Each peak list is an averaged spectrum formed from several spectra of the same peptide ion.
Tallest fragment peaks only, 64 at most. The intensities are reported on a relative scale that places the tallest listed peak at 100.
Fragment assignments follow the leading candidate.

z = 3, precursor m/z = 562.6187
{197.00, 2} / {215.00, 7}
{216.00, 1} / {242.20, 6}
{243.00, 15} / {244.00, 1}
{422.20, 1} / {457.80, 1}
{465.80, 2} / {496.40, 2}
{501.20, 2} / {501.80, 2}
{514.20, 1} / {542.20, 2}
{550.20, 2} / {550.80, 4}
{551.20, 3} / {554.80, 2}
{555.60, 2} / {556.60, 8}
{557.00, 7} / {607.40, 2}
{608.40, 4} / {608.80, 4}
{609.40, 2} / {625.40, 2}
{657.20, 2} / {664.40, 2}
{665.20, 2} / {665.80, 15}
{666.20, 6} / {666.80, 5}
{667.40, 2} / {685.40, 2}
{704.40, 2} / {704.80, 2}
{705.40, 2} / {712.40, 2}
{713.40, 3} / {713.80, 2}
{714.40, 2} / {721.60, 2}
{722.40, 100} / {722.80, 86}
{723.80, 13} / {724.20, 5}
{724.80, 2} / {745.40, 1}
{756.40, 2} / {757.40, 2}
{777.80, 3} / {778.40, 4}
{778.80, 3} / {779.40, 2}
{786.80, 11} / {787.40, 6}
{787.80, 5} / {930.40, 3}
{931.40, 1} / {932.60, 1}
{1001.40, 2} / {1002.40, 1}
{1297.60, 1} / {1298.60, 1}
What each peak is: 722.40 y13^2+, 665.80 y12^2+, 243.00 b2, 786.80 y14^2+, 556.60 precursor-H2O^3+, 215.00 a2, 550.80 y10^2+, 713.40 y13-H2O^2+, 777.80 y14-H2O^2+, 607.40 y5-H2O
Sequence: LELDDVASSMEHIVK (99%)
PTMs: none | Formula: C72H120N18O26S | Calculated mass: 1684.8342 Da | Explained intensity: 43% | Backbone bonds with an ion: 4 of 14 | Residues the ladder does not order: V6-K15

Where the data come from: This sample is of Danio rerio origin. Fragmentation | CID. The fragment scans are low resolution (about ±0.5 m/z).